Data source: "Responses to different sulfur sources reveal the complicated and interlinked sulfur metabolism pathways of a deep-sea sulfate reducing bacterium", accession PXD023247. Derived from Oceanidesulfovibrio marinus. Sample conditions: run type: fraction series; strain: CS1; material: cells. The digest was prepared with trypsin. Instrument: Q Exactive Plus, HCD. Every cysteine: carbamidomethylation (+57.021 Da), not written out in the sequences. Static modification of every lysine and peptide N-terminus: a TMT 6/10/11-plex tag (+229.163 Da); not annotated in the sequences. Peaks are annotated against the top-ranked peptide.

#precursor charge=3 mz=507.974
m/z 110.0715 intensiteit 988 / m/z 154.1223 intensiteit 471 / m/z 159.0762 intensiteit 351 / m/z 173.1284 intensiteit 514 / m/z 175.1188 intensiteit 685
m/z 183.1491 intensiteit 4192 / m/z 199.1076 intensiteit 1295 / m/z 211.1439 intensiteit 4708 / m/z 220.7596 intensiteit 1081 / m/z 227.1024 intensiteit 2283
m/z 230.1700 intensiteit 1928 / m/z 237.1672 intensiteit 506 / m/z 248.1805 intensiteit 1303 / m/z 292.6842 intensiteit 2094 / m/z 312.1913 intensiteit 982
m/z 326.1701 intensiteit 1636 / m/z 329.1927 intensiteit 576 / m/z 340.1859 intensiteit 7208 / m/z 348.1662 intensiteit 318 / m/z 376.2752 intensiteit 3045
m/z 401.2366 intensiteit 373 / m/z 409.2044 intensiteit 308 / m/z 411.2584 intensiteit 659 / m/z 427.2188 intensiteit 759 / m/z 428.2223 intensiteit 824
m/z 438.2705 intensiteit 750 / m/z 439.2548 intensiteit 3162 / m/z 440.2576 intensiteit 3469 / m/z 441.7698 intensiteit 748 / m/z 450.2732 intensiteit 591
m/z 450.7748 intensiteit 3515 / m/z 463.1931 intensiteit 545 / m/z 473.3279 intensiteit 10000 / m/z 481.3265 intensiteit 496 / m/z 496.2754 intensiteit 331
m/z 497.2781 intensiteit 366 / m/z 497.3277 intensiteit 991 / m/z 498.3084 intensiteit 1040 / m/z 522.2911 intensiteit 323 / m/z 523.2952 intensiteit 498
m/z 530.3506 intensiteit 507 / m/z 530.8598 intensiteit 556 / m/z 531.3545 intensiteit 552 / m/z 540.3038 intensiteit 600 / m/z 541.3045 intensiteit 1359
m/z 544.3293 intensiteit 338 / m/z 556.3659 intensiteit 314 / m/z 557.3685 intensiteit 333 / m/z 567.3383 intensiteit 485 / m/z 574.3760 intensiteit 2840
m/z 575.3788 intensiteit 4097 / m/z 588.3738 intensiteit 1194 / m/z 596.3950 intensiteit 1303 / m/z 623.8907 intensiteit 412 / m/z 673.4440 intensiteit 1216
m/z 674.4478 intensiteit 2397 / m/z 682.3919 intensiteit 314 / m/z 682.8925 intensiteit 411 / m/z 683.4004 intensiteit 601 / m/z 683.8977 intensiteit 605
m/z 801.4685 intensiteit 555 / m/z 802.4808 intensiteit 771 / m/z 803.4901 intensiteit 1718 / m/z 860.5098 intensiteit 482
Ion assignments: 175.12 (y1); 329.19 (y3); 292.68 (y5^2); 497.33 (b3); 596.40 (b4); 567.34 (y5-NH3); 230.17 (tag ion)
Putative IDs:
- GPLVVNEVRPGR | 0.90
Modified residues: only the fixed ones | Calculated monoisotopic mass: 1520.8990 Da | Share of listed intensity explained: 9% | Backbone bonds with an ion: 5 of 11 | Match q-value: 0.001